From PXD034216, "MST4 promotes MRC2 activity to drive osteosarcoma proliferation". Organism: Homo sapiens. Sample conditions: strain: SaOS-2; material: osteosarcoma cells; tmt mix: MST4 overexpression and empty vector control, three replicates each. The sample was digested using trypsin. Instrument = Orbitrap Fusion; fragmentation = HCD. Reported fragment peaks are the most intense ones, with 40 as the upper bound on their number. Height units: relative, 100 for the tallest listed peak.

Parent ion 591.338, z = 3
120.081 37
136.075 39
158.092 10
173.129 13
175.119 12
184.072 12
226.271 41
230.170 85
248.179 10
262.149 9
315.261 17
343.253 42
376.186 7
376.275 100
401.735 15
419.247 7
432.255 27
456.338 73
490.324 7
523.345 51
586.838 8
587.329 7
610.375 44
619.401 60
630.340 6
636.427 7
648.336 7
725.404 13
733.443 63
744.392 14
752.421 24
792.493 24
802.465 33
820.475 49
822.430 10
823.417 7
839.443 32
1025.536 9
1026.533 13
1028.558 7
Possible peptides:
* [TMT6plex]-ILYNSLNDSFK[TMT6plex], 99%
Molecular formula: C76[13C]8H132N16[15N]2O23
Backbone bonds with an ion: 10 of 10
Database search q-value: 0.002
Protein: S1 RNA-binding domain-containing protein 1 (SRBD1, Q8N5C6)
Observed mass: 1770.992 Da
Ions assigned:
y1 +K[TMT6plex]	376.28
y2 +F	523.35
y3 +S	610.38
y4 +D	725.40
y5 +N	839.44
b1 +[TMT6plex]-I	343.25
b2 +L	456.34
b3 +Y	619.40
b4 +N	733.44
b5 +S	820.48
b5-H2O	802.47
a1	315.26
imm. F	120.08
imm. Y	136.08
tag ion	230.17